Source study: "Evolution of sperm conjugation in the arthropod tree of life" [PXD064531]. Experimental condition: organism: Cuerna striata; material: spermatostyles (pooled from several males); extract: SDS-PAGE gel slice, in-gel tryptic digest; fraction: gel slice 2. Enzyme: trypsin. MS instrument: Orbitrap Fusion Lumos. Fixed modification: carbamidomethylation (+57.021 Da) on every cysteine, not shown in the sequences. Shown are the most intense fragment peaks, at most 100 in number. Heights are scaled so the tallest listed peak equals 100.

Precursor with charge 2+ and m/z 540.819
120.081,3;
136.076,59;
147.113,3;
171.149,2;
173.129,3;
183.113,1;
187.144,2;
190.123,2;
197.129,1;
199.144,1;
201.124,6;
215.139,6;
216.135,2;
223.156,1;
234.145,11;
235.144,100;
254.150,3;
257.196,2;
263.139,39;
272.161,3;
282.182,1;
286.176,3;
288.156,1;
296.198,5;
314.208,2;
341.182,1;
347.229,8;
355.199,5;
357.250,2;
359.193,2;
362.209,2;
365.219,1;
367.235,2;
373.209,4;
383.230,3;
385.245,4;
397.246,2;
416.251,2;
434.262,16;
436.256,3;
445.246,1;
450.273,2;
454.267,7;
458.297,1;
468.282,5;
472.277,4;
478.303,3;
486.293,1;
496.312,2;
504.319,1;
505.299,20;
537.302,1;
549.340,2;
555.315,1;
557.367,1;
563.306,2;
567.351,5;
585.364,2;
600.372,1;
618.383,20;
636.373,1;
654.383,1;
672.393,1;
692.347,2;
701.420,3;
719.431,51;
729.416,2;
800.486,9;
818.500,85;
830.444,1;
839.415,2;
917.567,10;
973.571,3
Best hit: YVVTLASLSK
Assignment confidence: confident
PTMs: none
Formula: C50H85N11O15
Share of listed intensity explained: 86%
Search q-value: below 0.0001
Precursor neutral mass: 1079.623 Da
Residues whose order the peaks leave open: none
Peak labels:
imm. Y 136.076
y1 147.113
int. VV-CO 171.149
int. VT-CO 173.129
int. VT-H2O 183.113
int. TL-CO 187.144
int. TL-H2O 197.129
int. VV 199.144
int. VT 201.124
int. TL 215.139
y2-H2O 216.135
y2 234.145
a2 235.144
int. LAS-H2O 254.150
b2 263.139
int. LAS 272.161
int. TLA 286.176
int. SLS 288.156
int. VTL-H2O 296.198
int. VTL 314.208
y3 347.229
int. ASLS 359.193
b3 362.209
int. TLAS 373.209
int. VTLA 385.245
y4-H2O 416.251
y4 434.262
b4-H2O 445.246
y5 505.299
y6-H2O 600.372
y6 618.383
y7-H2O 701.420
y7 719.431
y8-H2O 800.486
y8 818.500
y9 917.567